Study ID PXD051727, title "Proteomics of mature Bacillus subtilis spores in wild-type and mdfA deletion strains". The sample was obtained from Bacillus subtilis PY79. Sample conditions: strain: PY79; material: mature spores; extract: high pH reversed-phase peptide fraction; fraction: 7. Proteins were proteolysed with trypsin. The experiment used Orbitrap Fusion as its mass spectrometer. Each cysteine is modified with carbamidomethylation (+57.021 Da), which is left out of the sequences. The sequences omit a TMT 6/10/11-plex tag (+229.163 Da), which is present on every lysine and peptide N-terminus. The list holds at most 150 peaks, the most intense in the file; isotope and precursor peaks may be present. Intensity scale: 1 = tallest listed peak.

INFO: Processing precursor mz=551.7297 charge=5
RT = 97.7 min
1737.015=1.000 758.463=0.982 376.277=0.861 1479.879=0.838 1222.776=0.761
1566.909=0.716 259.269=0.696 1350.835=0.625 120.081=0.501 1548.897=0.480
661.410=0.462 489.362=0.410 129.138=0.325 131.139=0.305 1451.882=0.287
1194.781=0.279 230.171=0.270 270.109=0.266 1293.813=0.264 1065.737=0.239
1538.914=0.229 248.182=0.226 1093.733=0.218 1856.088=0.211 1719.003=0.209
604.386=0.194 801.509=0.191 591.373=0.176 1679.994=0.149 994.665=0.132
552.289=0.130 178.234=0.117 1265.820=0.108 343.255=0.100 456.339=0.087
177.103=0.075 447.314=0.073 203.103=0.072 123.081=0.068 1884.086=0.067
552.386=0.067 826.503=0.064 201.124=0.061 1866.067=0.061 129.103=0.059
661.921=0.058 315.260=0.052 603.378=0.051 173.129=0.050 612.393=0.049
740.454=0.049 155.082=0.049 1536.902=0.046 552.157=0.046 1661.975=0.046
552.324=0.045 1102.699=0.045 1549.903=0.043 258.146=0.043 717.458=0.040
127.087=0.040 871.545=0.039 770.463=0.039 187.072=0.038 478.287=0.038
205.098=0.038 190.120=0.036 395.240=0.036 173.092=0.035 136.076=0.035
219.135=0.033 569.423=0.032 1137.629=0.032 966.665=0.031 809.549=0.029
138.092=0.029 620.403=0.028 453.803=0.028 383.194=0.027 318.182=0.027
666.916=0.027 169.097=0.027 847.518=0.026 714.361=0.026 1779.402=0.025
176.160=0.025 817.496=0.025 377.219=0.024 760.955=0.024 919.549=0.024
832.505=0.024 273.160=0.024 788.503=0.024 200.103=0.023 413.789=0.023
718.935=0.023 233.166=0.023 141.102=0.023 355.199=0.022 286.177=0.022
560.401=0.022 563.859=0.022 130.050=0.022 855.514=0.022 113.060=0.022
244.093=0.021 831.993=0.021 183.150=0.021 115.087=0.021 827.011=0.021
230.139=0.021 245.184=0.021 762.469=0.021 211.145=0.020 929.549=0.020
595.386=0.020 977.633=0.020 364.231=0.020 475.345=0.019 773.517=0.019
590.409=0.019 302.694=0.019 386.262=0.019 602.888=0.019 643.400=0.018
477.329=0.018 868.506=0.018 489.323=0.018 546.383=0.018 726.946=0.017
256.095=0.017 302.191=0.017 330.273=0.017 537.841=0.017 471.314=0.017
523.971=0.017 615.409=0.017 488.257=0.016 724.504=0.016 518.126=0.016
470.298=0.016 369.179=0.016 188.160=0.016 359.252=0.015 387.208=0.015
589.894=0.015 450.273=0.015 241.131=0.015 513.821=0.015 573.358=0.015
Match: IILTRPAVEAGESLGFLPGDLK (0.99)
Elemental formula: C121[13C]8H214N28[15N]2O35 | Calculated monoisotopic mass: 2753.6097 Da | Explained intensity: 77% | Protein match: PhoH-like protein (phoH, P46343) | Location: 163-184 | Taxon: Bacillus subtilis
Labelled peaks: F immonium at 120.08; internal PG-CO at 127.09; tag reporter at 129.14; tag reporter at 131.14; internal PA-CO at 141.10; internal PG at 155.08; internal PA at 169.10; internal SL-CO at 173.13; internal GF-CO at 177.10; internal LP-CO at 183.15; internal GE at 187.07; internal SL at 201.12; internal GF at 205.10; internal LP at 211.15; intact tag at 230.17; y(2)++ at 245.18; internal SLG at 258.15; internal PGD at 270.11; a(1) at 315.26; internal LGF at 318.18; b(1) at 343.26; y(1)-NH3 at 359.25; y(1) at 376.28; internal LPGD at 383.19; b(5)++ at 413.79; b(6)-NH3++ at 453.80; b(2) at 456.34; b(7)-NH3++ at 489.32; y(2) at 489.36; b(3) at 569.42; b(9)-H2O++ at 602.89; b(9)-NH3++ at 603.38; y(3) at 604.39; y(4)-H2O at 643.40; y(4) at 661.41; b(11)-H2O++ at 666.92; y(5) at 758.46; b(5)-NH3 at 809.55; b(14)-NH3++ at 831.99; y(6) at 871.55; a(7) at 966.67; b(7)-NH3 at 977.63; b(7) at 994.67; a(8) at 1065.74; b(8) at 1093.73; a(9) at 1194.78; b(9) at 1222.78; a(10) at 1265.82; b(10) at 1293.81; b(11) at 1350.84; a(12) at 1451.88; b(12) at 1479.88; a(13) at 1538.91; b(13)-H2O at 1548.90; b(13)-H2O 13C at 1549.90; b(13) at 1566.91; b(14)-H2O at 1661.98; b(14) at 1679.99; b(15)-H2O at 1719.00; b(15) at 1737.02; a(16) at 1856.09; b(16)-H2O at 1866.07; b(16) at 1884.09